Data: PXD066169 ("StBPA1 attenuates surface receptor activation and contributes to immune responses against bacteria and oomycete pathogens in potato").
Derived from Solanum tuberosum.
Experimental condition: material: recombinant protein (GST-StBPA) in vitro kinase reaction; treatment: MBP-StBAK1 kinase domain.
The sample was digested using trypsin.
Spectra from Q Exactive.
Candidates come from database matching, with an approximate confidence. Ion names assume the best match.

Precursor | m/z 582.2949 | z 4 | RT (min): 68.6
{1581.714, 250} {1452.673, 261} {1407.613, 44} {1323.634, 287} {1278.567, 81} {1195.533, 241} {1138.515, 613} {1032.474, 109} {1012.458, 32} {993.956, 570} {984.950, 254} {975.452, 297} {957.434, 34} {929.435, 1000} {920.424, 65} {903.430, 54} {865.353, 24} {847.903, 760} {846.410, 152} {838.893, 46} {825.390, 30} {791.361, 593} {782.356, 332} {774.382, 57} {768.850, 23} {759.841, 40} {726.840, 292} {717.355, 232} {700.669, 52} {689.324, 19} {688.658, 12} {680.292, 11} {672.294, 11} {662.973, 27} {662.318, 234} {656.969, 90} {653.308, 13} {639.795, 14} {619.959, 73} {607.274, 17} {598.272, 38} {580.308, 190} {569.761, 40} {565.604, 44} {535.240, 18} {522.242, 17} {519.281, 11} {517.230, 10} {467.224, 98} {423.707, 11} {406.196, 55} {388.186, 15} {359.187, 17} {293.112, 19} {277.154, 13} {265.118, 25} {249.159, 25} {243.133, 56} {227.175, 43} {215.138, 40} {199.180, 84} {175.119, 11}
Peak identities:
- y1, 175.12
- y3, 467.22
- y4, 580.31
- y5^2, 359.19
- y6, 846.41
- y6^2, 423.71
- y7, 975.45
- y8, 1138.52
- y8^2, 569.76
- y9, 1323.63
- y9^2, 662.32
- y10, 1452.67
- y10^2, 726.84
- y11, 1581.71
- y11^2, 791.36
- y12^2, 847.90
- y12^3, 565.60
- y13^2, 929.44
- y13^3, 619.96
- y14^2, 993.96
- y14^3, 662.97
- y15^3, 700.67
- b2, 227.18
- y7-H2O, 957.43
- y9-H2O^2, 653.31
- y11-H2O^2, 782.36
- y12-H2O^2, 838.89
- y13-H2O^2, 920.42
- y14-H2O^2, 984.95
- a2, 199.18
- int. LE-CO, 215.14
- int. LE, 243.13
- int. YL-CO, 249.16
- int. EY-CO, 265.12
- int. YL, 277.15
- int. EY, 293.11
- int. LEY-H2O, 388.19
- int. LEY, 406.20
- int. LLEY, 519.28
- int. EYLE, 535.24
- int. EEK(cam)Y, 607.27
Sequence: LLLEYLEEK(cam)YEEHLYER 70%
Precursor neutral mass: 2325.150 Da